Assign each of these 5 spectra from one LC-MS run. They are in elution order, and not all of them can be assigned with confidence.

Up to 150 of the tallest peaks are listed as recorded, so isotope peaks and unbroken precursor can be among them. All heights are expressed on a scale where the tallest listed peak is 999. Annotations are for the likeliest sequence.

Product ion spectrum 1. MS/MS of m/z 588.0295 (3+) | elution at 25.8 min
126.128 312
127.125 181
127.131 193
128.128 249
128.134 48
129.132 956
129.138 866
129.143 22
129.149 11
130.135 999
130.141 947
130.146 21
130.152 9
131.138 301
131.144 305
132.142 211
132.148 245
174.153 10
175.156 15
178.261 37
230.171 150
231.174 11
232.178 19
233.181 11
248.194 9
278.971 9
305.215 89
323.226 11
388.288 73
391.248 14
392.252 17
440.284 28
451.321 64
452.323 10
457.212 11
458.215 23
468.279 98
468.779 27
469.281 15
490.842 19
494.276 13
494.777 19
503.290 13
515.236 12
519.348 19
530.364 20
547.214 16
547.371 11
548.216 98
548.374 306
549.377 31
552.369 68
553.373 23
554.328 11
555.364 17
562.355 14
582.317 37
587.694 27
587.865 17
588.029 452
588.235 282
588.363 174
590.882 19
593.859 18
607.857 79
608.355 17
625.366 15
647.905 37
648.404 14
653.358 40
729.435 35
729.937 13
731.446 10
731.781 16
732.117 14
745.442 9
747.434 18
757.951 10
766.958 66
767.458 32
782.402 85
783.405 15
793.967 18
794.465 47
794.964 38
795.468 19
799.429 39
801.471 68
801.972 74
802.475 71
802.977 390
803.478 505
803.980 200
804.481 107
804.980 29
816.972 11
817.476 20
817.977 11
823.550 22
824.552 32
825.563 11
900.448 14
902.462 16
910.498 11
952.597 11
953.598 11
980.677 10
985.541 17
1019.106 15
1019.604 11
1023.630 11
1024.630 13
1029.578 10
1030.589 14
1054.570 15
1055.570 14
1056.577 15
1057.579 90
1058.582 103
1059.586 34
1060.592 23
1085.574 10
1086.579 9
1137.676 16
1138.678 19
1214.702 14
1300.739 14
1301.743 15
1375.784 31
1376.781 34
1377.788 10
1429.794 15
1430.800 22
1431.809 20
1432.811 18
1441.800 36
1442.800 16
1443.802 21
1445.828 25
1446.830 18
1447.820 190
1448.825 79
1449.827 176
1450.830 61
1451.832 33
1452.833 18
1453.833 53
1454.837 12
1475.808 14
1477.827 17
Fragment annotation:
130.135	reporter
129.132	reporter
130.141	reporter
129.138	reporter
588.029	p+++
126.128	reporter
548.374	y2+
131.144	reporter
131.138	reporter
128.128	reporter
132.148	reporter
132.142	reporter
127.131	reporter
127.125	reporter
588.363	p+++ 13C
468.279	b1+
305.215	whole tag
782.402	b4+
607.857	b5++
451.321	y1+
128.134	reporter
653.358	b3+
582.317	b2+
647.905	y6++
549.377	y2+ 13C
440.284	a1+
129.143	reporter
130.146	reporter
530.364	y2-H2O+
490.842	y3++
590.882	y5++
747.434	int(NAEK(+304.21))
608.355	b5++ 13C
555.364	y4++
783.405	b4+ 13C
469.281	b1+ 13C
625.366	a3+
1214.702	b5+
648.404	y6++ 13C
554.328	a2+
452.323	y1+ 13C
980.677	y3+
Shortlist:
1) (+304.21)-YNAEK(+304.21)PK(+304.21) - 0.99

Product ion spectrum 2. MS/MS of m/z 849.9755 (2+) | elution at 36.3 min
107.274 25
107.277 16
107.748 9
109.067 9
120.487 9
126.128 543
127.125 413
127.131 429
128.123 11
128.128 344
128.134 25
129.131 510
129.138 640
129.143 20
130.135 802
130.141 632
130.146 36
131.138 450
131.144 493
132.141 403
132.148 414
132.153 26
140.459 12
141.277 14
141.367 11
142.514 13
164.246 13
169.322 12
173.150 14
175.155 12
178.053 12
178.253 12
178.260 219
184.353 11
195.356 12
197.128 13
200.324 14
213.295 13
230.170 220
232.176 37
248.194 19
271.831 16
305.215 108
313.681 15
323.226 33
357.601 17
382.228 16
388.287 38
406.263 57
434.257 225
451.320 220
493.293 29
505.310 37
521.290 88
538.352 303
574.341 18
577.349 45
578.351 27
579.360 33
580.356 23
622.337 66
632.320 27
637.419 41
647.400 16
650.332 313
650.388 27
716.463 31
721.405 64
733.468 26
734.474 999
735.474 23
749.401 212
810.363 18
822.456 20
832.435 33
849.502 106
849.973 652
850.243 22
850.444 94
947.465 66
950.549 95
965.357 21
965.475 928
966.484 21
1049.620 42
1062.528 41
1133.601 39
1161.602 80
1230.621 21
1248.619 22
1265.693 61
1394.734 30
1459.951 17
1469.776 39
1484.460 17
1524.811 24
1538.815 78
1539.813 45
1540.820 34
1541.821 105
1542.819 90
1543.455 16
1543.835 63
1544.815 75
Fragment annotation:
734.474	y4+
965.475	b6+
130.135	reporter
849.973	p++
129.138	reporter
130.141	reporter
126.128	reporter
129.131	reporter
131.144	reporter
131.138	reporter
127.131	reporter
132.148	reporter
127.125	reporter
132.141	reporter
128.128	reporter
650.332	b3+
538.352	y2+
434.257	b1+
451.320	y1+
749.401	b4+
305.215	whole tag
950.549	y6+
521.290	b2+
1161.602	b8+
622.337	a3+
947.465	b6-H2O+
721.405	a4+
1265.693	y9+
406.263	a1+
1049.620	y7+
637.419	y3+
1062.528	b7+
1133.601	a8+
130.146	reporter
832.435	b5-H2O+
716.463	y4-H2O+
493.293	a2+
632.320	b3-H2O+
132.153	reporter
128.134	reporter
735.474	y4+ 13C
1248.619	b9+
966.484	b6+ 13C
1230.621	b9-H2O+
129.143	reporter
197.128	int(PV)
128.123	reporter
Shortlist:
1) (+304.21)-ESEVTDPVSK(+304.21) - 0.99

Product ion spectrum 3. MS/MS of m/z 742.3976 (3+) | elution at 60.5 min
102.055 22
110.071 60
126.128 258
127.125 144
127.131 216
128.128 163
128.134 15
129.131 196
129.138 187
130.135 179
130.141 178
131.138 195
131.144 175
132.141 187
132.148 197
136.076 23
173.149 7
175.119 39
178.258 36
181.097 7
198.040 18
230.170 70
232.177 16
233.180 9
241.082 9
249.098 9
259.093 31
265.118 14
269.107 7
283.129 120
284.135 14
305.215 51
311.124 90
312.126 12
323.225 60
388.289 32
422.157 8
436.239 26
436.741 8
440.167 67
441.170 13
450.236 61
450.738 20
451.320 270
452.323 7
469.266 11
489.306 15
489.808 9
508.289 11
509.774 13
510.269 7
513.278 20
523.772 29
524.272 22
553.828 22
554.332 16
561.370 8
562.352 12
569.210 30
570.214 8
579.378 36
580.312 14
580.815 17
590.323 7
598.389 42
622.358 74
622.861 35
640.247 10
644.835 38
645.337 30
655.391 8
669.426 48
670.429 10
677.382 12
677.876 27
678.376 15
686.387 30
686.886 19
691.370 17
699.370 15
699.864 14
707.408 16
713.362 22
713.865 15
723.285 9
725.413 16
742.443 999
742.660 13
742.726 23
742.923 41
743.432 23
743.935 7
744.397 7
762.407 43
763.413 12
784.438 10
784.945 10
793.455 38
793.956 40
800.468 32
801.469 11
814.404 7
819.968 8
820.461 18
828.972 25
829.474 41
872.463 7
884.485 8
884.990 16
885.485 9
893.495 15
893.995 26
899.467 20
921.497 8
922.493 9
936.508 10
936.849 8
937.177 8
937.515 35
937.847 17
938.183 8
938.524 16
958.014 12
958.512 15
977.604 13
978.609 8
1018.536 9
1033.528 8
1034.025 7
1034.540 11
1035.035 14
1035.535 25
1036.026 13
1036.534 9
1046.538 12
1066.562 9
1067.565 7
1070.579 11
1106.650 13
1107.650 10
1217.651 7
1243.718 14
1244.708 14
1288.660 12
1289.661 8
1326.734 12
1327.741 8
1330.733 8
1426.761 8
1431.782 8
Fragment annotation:
451.320	y1+
126.128	reporter
127.131	reporter
132.148	reporter
129.131	reporter
131.138	reporter
129.138	reporter
132.141	reporter
130.135	reporter
130.141	reporter
131.144	reporter
128.128	reporter
127.125	reporter
450.236	b6++
110.071	H immonium
305.215	whole tag
669.426	y3+
762.407	b5+
598.389	y2+
644.835	b9++
800.468	y4+
645.337	b9++ 13C
523.772	b7++
102.055	E immonium
524.272	b7++ 13C
713.362	b10++
899.467	b6+
450.738	b6++ 13C
580.815	b8++ 13C
691.370	b4+
128.134	reporter
713.865	b10++ 13C
580.312	b8++
763.413	b5+ 13C
1288.660	b9+
1046.538	b7+
801.469	y4+ 13C
469.266	y5++
670.429	y3+ 13C
1018.536	a7+
1066.562	y6+
1289.661	b9+ 13C
452.323	y1+ 13C
590.323	b3+
744.397	b5-H2O+
1067.565	y6+ 13C
814.404	b12++
Shortlist:
1) (+304.21)-NNGTAHFLEHMAFK(+304.21) - 0.99

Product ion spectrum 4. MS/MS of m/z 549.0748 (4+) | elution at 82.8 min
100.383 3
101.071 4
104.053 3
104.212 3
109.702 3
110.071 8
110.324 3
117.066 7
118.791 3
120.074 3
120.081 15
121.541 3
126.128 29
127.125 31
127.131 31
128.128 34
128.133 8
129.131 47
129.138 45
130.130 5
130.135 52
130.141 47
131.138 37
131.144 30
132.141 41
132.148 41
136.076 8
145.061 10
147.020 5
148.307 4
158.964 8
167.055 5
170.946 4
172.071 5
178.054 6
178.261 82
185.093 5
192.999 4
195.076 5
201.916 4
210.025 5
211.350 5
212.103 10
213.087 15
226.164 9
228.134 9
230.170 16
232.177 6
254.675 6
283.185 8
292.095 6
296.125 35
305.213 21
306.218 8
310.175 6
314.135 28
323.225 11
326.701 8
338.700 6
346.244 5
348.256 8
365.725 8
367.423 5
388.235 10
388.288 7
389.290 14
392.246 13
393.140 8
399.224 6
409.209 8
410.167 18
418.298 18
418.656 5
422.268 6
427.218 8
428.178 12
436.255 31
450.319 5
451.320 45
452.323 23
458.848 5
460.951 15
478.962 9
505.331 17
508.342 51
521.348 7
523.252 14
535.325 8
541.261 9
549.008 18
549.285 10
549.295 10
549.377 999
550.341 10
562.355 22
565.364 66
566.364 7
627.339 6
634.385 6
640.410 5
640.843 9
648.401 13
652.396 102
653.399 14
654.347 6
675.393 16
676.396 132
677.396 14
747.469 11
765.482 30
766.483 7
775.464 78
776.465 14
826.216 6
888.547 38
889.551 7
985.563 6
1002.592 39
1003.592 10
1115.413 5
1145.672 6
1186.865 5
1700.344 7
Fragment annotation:
676.396	b4+
652.396	y4+
775.464	b5+
565.364	y3+
130.135	reporter
508.342	y2+
129.131	reporter
130.141	reporter
129.138	reporter
451.320	y1+
132.141	reporter
132.148	reporter
1002.592	b7+
888.547	b6+
131.138	reporter
296.125	int(PDT-H2O)
128.128	reporter
127.131	reporter
127.125	reporter
765.482	y5+
131.144	reporter
126.128	reporter
314.135	int(PDT)
452.323	y1+ 13C
562.355	b3+
305.213	whole tag
505.331	b2+
213.087	int(PD)
653.399	y4+ 13C
677.396	b4+ 13C
776.465	b5+ 13C
392.246	b1+
648.401	a4+
428.178	int(NPDT)
747.469	y5-H2O+
1003.592	b7+ 13C
212.103	int(NP)
145.061	int(SG)
226.164	y1++
228.134	int(IN)
427.218	int(PDTI)
283.185	y3++
326.701	y4++
128.133	reporter
306.218	whole tag 13C
889.551	b6+ 13C
117.066	int(SG-CO)
766.483	y5+ 13C
566.364	y3+ 13C
985.563	b7-NH3+
634.385	y4-H2O+
254.675	y2++
627.339	int(PDTIIS)
172.071	int(GN)
130.130	reporter
185.093	int(PD-CO)
Shortlist:
1) (+304.21)-SLGNVINPDTIISGGK(+304.21) - 0.99

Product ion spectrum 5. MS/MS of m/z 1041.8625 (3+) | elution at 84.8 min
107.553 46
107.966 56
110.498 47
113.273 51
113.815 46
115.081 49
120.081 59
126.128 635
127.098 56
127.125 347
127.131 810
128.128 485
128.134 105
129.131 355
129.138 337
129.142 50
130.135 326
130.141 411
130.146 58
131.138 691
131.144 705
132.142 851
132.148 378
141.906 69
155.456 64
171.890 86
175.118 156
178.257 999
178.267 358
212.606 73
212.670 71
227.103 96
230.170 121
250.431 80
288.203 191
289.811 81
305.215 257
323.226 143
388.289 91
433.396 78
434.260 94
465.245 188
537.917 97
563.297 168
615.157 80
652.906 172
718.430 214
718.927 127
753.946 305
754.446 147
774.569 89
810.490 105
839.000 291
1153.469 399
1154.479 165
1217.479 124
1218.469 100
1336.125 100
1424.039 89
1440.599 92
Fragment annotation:
132.142	reporter
127.131	reporter
131.144	reporter
131.138	reporter
126.128	reporter
128.128	reporter
130.141	reporter
132.148	reporter
129.131	reporter
127.125	reporter
129.138	reporter
130.135	reporter
753.946	b8++
839.000	b10++
305.215	whole tag
718.430	b7++
652.906	b6++
563.297	b2+
175.118	y1+
754.446	b8++ 13C
718.927	b7++ 13C
1217.479	y9+
810.490	b9++
128.134	reporter
434.260	b1+
130.146	reporter
129.142	reporter
Shortlist:
1) (+304.21)-EEIK(+304.21)PVMALGMVPM(+15.99)C(+57.02)SYQMER - 0.50
2) (+304.21)-EEIK(+304.21)PVMALGMVPMC(+57.02)SYQM(+15.99)ER - 0.40
The peaks do not settle the modification site.

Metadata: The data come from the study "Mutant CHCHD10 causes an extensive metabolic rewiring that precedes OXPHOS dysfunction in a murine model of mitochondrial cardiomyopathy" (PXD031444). This one is from Mus musculus. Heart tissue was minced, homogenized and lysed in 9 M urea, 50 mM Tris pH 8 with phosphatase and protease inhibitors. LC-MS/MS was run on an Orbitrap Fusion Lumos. Recorded for this sample: material: heart. Digest: trypsin. Acquisition: HCD on Orbitrap Fusion Lumos.